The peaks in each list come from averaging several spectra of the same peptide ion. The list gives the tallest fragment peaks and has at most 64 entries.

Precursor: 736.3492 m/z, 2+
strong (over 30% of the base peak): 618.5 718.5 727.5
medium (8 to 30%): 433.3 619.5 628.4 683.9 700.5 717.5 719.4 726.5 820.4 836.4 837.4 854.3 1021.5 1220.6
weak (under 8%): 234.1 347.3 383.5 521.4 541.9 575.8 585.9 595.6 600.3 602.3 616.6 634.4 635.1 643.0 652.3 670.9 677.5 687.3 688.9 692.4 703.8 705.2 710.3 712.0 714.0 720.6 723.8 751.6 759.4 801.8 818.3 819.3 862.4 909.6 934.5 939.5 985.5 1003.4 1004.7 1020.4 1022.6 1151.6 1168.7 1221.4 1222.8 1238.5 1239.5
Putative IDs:
1) DTSFSNTTPSSISK | high, 99%
Modified residues: none; Elemental formula: C61H98N16O26; Calculated mass: 1470.6838 Da; Bonds covered: 10 of 13; Residues whose order the peaks leave open: D1-T2, S13-K14
Annotation:
| m/z | ion |
|---|---|
| 234.1 | y2 |
| 347.3 | y3 |
| 433.3 | b4-H2O |
| 521.4 | y5 |
| 618.5 | y6 |
| 619.5 | y6 isotope |
| 628.4 | y12++ |
| 635.1 | b6-NH3 |
| 652.3 | b6 |
| 719.4 | y7 |
| 720.6 | y7 isotope |
| 727.5 | precursor-H2O++ |
| 820.4 | y8 |
| 836.4 | b8-H2O |
| 854.3 | b8 |
| 934.5 | y9 |
| 1020.4 | b10-H2O |
| 1021.5 | y10 |
| 1022.6 | y10 isotope |
| 1168.7 | y11 |
| 1220.6 | b12-H2O |
| 1221.4 | b12-H2O isotope |
| 1238.5 | b12 |
| 1239.5 | b12 isotope |

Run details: Sample from Schizosaccharomyces pombe. Tandem mass spectra were obtained by CID. Fragments were measured at unit resolution, so match them within 0.5 m/z.